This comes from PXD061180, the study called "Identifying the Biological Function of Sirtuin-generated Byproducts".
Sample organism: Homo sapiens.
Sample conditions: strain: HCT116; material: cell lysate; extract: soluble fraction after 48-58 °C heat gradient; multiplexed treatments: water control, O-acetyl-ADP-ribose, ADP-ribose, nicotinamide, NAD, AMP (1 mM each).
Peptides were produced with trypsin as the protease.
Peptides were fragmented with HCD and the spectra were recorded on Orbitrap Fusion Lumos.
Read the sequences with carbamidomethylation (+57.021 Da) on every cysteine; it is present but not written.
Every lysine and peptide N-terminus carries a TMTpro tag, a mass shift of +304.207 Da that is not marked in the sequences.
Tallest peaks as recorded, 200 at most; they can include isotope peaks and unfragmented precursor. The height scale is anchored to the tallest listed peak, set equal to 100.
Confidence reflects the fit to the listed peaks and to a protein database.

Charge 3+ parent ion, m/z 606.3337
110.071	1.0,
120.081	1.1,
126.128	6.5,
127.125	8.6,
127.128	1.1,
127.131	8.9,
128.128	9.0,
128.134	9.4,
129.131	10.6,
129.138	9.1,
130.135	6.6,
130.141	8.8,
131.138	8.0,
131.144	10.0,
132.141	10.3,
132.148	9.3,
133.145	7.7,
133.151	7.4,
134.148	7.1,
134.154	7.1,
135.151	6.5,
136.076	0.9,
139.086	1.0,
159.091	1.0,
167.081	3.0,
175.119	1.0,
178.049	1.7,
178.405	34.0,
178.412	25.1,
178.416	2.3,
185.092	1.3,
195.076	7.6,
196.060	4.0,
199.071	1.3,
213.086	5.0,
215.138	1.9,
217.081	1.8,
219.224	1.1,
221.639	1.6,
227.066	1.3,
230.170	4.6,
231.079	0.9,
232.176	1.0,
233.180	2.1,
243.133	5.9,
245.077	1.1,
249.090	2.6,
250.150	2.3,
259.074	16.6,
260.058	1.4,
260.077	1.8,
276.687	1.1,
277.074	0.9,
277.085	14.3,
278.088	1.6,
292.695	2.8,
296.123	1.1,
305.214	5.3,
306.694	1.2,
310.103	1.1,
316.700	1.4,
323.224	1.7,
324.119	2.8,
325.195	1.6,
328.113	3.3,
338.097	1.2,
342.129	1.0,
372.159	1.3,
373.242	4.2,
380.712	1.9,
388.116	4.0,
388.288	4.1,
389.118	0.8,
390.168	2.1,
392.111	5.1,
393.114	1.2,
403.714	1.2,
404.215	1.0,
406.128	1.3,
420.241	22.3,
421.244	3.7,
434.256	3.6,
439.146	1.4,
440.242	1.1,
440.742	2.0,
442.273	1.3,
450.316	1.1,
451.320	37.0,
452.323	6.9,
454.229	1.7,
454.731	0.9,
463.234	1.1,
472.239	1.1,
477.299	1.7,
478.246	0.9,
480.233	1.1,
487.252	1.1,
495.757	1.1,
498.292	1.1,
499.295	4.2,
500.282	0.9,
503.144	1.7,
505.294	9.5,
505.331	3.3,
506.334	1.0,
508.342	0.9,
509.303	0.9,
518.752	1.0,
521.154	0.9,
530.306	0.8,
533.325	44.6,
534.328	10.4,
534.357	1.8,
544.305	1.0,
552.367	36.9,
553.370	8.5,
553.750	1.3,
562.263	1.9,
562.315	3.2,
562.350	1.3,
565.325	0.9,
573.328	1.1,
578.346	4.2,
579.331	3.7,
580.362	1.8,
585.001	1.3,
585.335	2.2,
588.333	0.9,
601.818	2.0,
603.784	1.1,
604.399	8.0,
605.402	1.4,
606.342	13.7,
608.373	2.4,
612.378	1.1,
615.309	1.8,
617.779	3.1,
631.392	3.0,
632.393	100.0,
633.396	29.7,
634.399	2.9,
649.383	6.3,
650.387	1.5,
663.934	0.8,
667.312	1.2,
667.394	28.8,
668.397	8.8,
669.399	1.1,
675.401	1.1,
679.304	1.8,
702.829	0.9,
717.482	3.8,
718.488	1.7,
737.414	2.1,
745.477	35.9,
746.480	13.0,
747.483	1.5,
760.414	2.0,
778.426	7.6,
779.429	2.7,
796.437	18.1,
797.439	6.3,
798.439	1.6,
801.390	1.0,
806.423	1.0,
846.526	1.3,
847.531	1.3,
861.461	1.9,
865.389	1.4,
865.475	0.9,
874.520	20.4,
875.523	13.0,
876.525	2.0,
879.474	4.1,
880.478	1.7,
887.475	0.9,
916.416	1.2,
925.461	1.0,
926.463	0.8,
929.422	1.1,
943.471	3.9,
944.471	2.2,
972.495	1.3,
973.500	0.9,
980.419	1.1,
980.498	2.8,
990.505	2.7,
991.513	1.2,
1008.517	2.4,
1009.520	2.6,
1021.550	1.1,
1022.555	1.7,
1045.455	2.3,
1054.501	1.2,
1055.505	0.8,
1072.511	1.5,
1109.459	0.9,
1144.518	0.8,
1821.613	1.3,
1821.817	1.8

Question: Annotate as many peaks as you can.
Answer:
451.32,y1
552.37,y2
276.69,y2 2+
667.39,y3
796.44,y4
943.47,y5
472.24,y5 2+
1072.51,y6
420.24,b1
533.33,b2
632.39,b3
745.48,b4
874.52,b5
1021.55,b6
534.36,y2-H2O
649.38,y3-H2O
325.20,y3-H2O 2+
778.43,y4-H2O
879.47,y5-CH4SO
925.46,y5-H2O
440.24,y5-CH4SO 2+
463.23,y5-H2O 2+
1008.52,y6-CH4SO
1054.50,y6-H2O
505.33,a2
604.40,a3
717.48,a4
846.53,a5
585.00,parent-CH4SO 3+
199.07,internal-DT-H2O
215.14,internal-IE-CO
217.08,internal-DT
227.07,internal-ED-H2O
243.13,internal-IE
245.08,internal-ED
249.09,internal-EM[+15.9949]-CO
259.07,internal-EM[+15.9949]-H2O
277.09,internal-EM[+15.9949]
372.16,internal-IEM[+15.9949]-H2O
388.12,internal-EM[+15.9949]E-H2O
390.17,internal-IEM[+15.9949]
392.11,internal-M[+15.9949]ED
406.13,internal-EM[+15.9949]E
521.15,internal-EM[+15.9949]ED
305.21,intact tag
126.13,reporter
127.13,reporter
127.13,reporter
127.13,reporter
128.13,reporter
128.13,reporter
129.13,reporter
129.14,reporter
130.14,reporter
130.14,reporter
131.14,reporter
131.14,reporter
132.14,reporter
132.15,reporter
133.15,reporter
133.15,reporter
134.15,reporter
134.15,reporter
135.15,reporter
260.08,internal-EM[+15.9949]-H2O iso1
278.09,internal-EM[+15.9949] iso1
389.12,internal-EM[+15.9949]E-H2O iso1
393.11,internal-M[+15.9949]ED iso1
421.24,b1 iso1
452.32,y1 iso1
506.33,a2 iso1
534.33,b2 iso1
553.37,y2 iso1
585.34,parent-CH4SO 3+ iso1
605.40,a3 iso1
633.40,b3 iso1
634.40,b3 iso2
650.39,y3-H2O iso1
668.40,y3 iso1
669.40,y3 iso2
718.49,a4 iso1
746.48,b4 iso1
747.48,b4 iso2
779.43,y4-H2O iso1
797.44,y4 iso1
798.44,y4 iso2
847.53,a5 iso1
875.52,b5 iso1
876.53,b5 iso2
880.48,y5-CH4SO iso1
926.46,y5-H2O iso1
944.47,y5 iso1
1009.52,y6-CH4SO iso1
1055.51,y6-H2O iso1

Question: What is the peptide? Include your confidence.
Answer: DIVIEM[+15.9949]EDTK
ID confidence: 99%